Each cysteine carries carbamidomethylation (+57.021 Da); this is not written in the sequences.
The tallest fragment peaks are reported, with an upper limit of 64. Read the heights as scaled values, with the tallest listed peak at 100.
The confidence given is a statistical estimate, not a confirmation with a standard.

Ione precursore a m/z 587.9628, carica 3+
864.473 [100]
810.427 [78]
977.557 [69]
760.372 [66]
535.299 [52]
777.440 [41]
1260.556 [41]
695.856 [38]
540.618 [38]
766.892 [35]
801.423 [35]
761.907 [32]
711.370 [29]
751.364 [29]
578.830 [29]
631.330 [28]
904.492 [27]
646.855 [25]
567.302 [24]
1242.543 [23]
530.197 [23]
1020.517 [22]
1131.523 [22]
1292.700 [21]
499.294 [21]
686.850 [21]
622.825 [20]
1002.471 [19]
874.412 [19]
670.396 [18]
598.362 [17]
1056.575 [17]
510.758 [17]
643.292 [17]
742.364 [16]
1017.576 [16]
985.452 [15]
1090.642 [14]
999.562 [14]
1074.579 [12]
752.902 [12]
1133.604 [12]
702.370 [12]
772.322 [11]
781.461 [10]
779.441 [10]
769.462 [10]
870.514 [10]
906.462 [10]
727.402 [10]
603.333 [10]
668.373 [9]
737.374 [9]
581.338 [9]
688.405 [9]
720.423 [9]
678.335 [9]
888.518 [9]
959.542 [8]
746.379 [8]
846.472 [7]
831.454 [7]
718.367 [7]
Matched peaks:
906.462: y7
1020.517: y8 +N
510.758: y8++
1133.604: y9 +L
567.302: y9++
631.330: y10++ +Q
695.856: y11++ +E
760.372: y12++ +E
742.364: b6
622.825: y10-NH3++
686.850: y11-H2O++
751.364: y12-H2O++
ID: EIEEQLNYRPDDLK
Probability correct: 90%
PTMs: none
Chemical formula: C76H120N20O28
Theoretical neutral mass: 1760.8581 Da
Explained intensity: 21%
Bond coverage: 6 of 13
Protein match: Bifunctional D-cysteine desulfhydrase/1-aminocyclopropane-1-carboxylate deaminase, mitochondrial (DCD, F4HYF3)
Organism: Arabidopsis thaliana

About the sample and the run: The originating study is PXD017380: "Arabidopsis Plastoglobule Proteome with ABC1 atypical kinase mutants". The analysed material came from Arabidopsis thaliana. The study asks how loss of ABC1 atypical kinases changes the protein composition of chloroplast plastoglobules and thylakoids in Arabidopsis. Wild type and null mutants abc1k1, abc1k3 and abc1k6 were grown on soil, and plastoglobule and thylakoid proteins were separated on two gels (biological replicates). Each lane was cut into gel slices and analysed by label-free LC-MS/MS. Recorded for this sample: strain: Col-0; time: 2.5 weeks growth; medium: soil, 16 hour photoperiod. The proteins were cleaved with trypsin. Tandem mass spectra were obtained on Q Exactive.